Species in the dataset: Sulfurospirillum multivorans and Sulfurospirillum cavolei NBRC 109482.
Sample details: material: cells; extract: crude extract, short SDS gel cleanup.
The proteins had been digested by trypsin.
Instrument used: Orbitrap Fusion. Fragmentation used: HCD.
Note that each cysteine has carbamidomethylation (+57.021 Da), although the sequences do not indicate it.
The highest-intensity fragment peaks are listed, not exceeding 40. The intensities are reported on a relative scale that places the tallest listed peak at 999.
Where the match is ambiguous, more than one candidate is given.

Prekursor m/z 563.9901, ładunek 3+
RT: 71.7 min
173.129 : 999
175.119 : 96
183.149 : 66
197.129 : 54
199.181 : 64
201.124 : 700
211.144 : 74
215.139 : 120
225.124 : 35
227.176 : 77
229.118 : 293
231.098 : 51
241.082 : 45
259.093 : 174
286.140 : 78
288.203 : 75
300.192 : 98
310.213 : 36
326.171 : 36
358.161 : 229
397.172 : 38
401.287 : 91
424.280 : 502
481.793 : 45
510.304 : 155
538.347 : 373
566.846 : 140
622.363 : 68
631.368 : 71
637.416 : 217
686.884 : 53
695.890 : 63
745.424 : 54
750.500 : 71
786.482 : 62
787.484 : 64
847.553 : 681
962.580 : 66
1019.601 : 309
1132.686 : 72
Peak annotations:
  175.119 y1 +R
  288.203 y2 +I
  401.287 y3 +I
  538.347 y4 +H
  637.416 y5 +V
  750.500 y6 +L
  847.553 y7 +P
  424.280 y7++
  962.580 y8 +D
  481.793 y8++
  1019.601 y9 +G
  510.304 y9++
  1132.686 y10 +I
  566.846 y10++
  631.368 y11++ +E
  695.890 y12++ +E
  745.424 y13++ +V
  201.124 b2 +SI
  300.192 b3 +V
  622.363 y11-H2O++
  686.884 y12-H2O++
  173.129 a2
  183.149 int(PL-CO)
  199.181 int(II-CO)
  211.144 int(PL)
  227.176 int(II)
  229.118 int(VE)
  231.098 int(EE-CO)
  241.082 int(EE-H2O)
  259.093 int(EE)
  286.140 int(IGD)
  310.213 int(PLV)
  326.171 int(DPL)
  358.161 int(VEE)
Peptide call: SIVEEIGDPLVHIIR
Confidence: almost certain
Modifications: none
Precursor error: +1.4 ppm
Share of listed intensity explained: 94%
Neutral mass: 1688.948 Da
Order taken from the database: S1-I2